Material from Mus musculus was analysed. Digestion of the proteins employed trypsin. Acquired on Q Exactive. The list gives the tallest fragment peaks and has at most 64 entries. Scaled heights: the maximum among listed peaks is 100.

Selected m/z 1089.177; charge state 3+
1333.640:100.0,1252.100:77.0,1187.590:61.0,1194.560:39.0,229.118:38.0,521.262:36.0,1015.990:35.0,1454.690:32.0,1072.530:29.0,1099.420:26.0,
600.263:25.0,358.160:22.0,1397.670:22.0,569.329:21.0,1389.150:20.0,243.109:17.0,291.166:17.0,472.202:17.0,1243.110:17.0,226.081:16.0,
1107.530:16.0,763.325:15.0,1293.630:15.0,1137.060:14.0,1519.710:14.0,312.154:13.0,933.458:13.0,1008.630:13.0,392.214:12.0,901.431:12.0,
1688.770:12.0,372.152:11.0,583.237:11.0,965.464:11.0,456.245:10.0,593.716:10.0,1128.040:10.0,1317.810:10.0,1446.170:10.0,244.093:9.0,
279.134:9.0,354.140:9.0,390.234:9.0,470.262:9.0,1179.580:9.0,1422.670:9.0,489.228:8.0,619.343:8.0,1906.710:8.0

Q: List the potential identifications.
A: DIENQYETQ[+0.9840]ITQIEHEVSSSGQEVQSSAK
ID confidence: good

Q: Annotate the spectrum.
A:
* 226.081 = internal EN-H2O
* 229.118 = b2
* 243.109 = internal NQ
* 244.093 = internal EN
* 354.140 = internal ENQ-H2O
* 358.160 = b3
* 372.152 = internal ENQ
* 392.214 = y4
* 472.202 = b4
* 583.237 = b5-NH3
* 600.263 = b5
* 619.343 = y6
* 763.325 = b6
* 901.431 = y17++
* 933.458 = y9
* 965.464 = y18++
* 1015.990 = y19++
* 1072.530 = y20++
* 1107.530 = y11
* 1128.040 = y21-H2O++
* 1137.060 = y21++
* 1187.590 = y22++
* 1194.560 = y12
* 1243.110 = y23-H2O++
* 1252.100 = y23++
* 1293.630 = y13
* 1333.640 = y24++
* 1389.150 = y25-NH3++
* 1397.670 = y25++
* 1422.670 = y14
* 1446.170 = y26-NH3++
* 1454.690 = y26++
* 1688.770 = y16

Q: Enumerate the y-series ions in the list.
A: y4, y6, y9, y11, y12, y13, y14, y16, y17, y18, y19, y20, y21, y22, y23, y24, y25 and y26.

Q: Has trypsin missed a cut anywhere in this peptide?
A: None were missed.

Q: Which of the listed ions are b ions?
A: b2, b3, b4, b5 and b6.

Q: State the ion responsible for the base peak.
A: At m/z 1333.640: y24++, corresponding to the last 24 residues (YETQITQIEHEVSSSGQEVQSSAK), charge 2+.